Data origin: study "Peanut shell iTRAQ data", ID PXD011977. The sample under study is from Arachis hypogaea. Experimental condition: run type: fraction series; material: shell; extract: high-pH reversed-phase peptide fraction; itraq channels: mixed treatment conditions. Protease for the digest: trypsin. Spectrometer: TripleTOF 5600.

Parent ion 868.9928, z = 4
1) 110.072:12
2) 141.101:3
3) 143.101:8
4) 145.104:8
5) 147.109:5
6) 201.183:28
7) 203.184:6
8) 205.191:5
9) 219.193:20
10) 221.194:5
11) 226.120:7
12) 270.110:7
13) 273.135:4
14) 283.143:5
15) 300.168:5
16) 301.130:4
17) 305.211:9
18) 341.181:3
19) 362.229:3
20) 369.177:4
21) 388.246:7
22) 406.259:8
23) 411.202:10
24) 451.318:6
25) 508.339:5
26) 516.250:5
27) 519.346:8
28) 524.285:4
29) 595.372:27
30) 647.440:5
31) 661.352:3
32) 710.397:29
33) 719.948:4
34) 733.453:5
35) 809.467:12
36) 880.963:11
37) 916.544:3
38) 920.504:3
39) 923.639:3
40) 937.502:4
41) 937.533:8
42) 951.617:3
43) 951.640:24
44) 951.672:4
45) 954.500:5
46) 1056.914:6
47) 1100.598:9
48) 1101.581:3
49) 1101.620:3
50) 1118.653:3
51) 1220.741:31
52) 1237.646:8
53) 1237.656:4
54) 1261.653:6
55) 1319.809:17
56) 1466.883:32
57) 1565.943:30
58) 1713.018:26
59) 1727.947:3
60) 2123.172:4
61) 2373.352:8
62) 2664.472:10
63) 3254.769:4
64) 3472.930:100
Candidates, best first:
1. [iTRAQ8plex]-TLK[iTRAQ8plex]PGDVFVFPQGQLHYQVN[Deamidated]SGK[iTRAQ8plex] (prob. 99%)
PTMs: an iTRAQ 8-plex tag on the N-terminus, an iTRAQ 8-plex tag on K3, deamidation on N20 and an iTRAQ 8-plex tag on K23
Theoretical neutral mass: 3471.9283 Da
Precursor error: +4.0 ppm
Share of listed intensity explained: 73%
Backbone bonds with an ion: 16 of 22
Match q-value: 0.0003
From protein: Germin-like protein (Ahy_A09g045604, A0A445BMQ6)
Residues: 137-159
Taxon: Arachis hypogaea
Annotation: [(3472.930, "parent"), (1466.883, "b8"), (1220.741, "b6"), (1565.943, "b9"), (710.397, "y4"), (595.372, "y3"), (1713.018, "b10"), (951.640, "b3"), (1319.809, "b7"), (110.072, "imm. H"), (809.467, "y5"), (880.963, "y13^2"), (2664.472, "b18"), (411.202, "int PQGQ"), (1100.598, "y7"), (305.211, "tag ion"), (2373.352, "b16"), (406.259, "b1"), (1237.646, "y8"), (519.346, "b2"), (937.533, "y6"), (226.120, "int PQ"), (270.110, "int PGD"), (451.318, "y1"), (1261.653, "y20^2"), (508.339, "y2"), (954.500, "y14^2"), (301.130, "int HY"), (369.177, "int PGDV"), (273.135, "int HY-CO"), (524.285, "int PQGQL"), (920.504, "y6-NH3"), (1118.653, "b15^2")]